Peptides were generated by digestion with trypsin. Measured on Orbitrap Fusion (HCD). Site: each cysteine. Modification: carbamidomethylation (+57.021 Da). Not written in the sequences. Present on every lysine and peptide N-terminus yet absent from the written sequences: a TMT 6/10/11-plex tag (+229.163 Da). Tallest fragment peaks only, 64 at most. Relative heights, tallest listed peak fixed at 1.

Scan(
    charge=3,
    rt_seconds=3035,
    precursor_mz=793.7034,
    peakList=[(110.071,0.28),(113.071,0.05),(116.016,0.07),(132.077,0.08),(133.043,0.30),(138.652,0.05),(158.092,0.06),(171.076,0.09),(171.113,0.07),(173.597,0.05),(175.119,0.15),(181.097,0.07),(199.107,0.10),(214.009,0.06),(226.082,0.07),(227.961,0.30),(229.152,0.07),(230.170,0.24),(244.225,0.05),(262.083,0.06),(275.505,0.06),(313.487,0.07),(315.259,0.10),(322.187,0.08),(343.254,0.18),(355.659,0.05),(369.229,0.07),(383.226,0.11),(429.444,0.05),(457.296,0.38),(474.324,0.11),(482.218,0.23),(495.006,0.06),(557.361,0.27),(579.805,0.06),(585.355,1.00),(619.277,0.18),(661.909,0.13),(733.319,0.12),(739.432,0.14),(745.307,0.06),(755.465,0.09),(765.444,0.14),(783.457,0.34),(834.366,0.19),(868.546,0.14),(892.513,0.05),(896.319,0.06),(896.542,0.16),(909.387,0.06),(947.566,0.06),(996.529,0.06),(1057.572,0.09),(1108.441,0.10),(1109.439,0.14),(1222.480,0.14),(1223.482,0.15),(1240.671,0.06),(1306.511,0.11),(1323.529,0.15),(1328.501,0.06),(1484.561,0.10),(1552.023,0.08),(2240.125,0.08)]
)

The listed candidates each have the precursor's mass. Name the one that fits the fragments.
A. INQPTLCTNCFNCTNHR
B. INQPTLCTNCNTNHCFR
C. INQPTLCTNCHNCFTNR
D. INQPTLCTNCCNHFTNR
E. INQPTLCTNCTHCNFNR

Choice B, INQPTLCTNCNTNHCFR.

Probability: 0.99
Explained peaks: 585.355 is b3, 457.296 is b2, 783.457 is b5, 133.043 is imm C(cam), 110.071 is imm H, 557.361 is a3, 230.170 is intact tag, 482.218 is y3, 834.366 is y6, 343.254 is b1, 619.277 is y4, 896.542 is b6, 1323.529 is y10, 1223.482 is y9 iso1, 175.119 is y1, 765.444 is b5-H2O, 868.546 is a6, 1109.439 is y8 iso1, 1222.480 is y9, 733.319 is y5, 1306.511 is y10-NH3, 315.259 is a1, 1108.441 is y8, 199.107 is PT internal, 755.465 is a5, 322.187 is y2, 181.097 is PT-H2O internal, 171.113 is PT-CO internal, 158.092 is y1-NH3, 262.083 is CT internal